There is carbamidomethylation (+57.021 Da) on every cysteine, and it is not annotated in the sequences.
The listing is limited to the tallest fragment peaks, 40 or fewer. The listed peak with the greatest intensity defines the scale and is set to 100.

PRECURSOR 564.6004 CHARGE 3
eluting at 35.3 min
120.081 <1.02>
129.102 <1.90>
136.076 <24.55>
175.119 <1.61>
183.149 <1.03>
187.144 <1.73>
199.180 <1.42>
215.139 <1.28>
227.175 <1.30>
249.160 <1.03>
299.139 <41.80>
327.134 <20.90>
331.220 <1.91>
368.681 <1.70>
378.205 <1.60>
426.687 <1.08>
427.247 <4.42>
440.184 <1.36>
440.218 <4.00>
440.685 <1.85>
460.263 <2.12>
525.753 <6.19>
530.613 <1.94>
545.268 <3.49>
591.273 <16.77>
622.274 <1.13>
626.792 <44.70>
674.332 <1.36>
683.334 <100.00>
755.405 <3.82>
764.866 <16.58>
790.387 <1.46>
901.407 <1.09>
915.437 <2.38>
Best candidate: YYLAMTTAMADERR [very high]
Chemical formula: C72H114N20O23S2
Theoretical neutral mass: 1690.7807 Da
Precursor error: -0.8 ppm
Bonds covered: 9 of 13
Measured neutral mass: 1690.779 Da
Stretches of unproven order: T6-A8, M9-D11
Peak annotations:
mz,ion
175.12,y1
331.22,y2
460.26,y3
525.75,y9^2
591.27,y10^2
626.79,y11^2
683.33,y12^2
764.87,y13^2
327.13,b2
440.22,b3
915.44,b8
674.33,y12-H2O^2
299.14,a2
136.08,immonium Y

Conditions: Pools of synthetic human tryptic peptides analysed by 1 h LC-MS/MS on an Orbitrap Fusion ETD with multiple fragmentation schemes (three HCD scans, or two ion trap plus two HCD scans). The sample: run type: standard. Fragmentation method: HCD. The sample consists of synthetic peptides.